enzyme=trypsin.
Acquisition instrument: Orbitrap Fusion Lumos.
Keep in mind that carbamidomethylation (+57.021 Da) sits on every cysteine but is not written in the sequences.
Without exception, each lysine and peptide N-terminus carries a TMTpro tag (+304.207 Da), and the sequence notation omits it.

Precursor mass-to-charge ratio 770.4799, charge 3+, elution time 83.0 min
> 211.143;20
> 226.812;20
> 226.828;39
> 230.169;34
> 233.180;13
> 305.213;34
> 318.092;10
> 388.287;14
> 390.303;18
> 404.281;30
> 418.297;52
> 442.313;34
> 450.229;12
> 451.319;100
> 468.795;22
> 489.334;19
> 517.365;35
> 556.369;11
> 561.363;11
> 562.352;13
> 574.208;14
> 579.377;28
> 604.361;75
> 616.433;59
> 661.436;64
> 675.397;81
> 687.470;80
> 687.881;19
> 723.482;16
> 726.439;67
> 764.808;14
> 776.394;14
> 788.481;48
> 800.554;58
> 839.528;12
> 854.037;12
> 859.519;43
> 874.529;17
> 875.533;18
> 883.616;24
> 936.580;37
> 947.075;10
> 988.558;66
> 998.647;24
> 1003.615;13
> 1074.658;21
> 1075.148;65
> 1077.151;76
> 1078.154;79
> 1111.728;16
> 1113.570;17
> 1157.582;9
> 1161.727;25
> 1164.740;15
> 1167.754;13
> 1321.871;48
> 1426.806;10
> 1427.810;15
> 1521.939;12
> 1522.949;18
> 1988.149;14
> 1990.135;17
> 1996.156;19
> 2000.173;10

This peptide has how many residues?
13 residues in total.

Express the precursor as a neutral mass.
It comes to 2308.418 Da, via (m/z − 1.00728) × 3.

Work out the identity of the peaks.
451.319: y1
675.397: b4
604.361: b3
988.558: b7
661.436: y6 2+
418.297: b1
1321.871: y6
788.481: b5
859.519: b6
305.213: whole tag
442.313: y2 2+
998.647: y3
883.616: y2
489.334: b2
390.303: a1
1522.949: y8 isotope
1111.728: y4
1427.810: b11 isotope
764.808: p-NH3 3+
1521.939: y8
556.369: y4 2+
1426.806: b11

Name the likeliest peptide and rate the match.
LADAIAEPLLDKK
Confidence: almost certain, 99%

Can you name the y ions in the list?
y1, y2, y3, y4, y6 and y8.